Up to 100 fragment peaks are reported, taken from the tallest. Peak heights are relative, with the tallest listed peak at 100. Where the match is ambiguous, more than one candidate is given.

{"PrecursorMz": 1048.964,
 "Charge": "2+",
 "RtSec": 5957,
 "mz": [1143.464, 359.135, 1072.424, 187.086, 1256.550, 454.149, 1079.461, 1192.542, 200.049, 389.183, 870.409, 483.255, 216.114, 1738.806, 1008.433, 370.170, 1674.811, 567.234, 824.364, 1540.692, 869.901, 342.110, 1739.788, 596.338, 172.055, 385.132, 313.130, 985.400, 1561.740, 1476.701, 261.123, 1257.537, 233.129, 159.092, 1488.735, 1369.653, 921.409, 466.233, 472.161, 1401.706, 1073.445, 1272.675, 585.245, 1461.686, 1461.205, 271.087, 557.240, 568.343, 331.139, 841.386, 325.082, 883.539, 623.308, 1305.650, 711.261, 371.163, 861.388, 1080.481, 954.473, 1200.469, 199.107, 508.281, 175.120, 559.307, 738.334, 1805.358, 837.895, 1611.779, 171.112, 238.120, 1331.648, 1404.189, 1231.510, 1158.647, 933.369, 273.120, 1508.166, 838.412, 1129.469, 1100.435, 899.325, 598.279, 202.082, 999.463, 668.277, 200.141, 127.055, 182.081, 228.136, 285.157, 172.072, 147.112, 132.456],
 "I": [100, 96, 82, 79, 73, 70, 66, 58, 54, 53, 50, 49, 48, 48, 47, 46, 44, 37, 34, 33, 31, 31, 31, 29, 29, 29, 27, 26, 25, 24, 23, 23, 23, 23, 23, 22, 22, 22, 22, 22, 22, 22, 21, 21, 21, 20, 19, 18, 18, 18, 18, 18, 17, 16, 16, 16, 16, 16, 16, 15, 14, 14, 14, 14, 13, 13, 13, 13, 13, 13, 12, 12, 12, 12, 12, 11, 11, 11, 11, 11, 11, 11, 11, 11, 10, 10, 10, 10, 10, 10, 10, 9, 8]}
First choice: WD[+57.0215]PTGNLLASC[+57.0215]SDDM[+15.9949]TLK [50%] or [+57.0215]-WDPTGNLLASC[+57.0215]SDDM[+15.9949]TLK [25%]
The site of the modification is ambiguous.
Measured neutral mass: 2095.913 Da
Fragment annotation (best match):
y1: 147.112
y4: 508.281
y5: 623.308
y6: 738.334
y8: 985.400
y9: 1072.424
y10: 1143.464
y11: 1256.550
y12: 1369.653
y14: 1540.692
y16: 1738.806
y16 2+: 869.901
b2: 359.135
b4: 557.240
b7: 841.386
b8: 954.473
y5-CH4SO: 559.307
y9-CH4SO: 1008.433
y10-CH4SO: 1079.461
y14-CH4SO: 1476.701
y16-CH4SO: 1674.811
y16-NH3 2+: 861.388
b6-NH3: 711.261
b7-NH3: 824.364
a2: 331.139
internal TGN: 273.120
internal GNL: 285.157
internal PTGN: 370.170
internal PTGNL: 483.255
internal PTGNLL: 596.338
Imm-W: 159.092
y16 2+ iso1: 870.409

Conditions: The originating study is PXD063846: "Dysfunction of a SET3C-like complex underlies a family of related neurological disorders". In terms of species, the sample is from Mus musculus. Protein cleavage by trypsin. The experiment used HCD for fragmentation.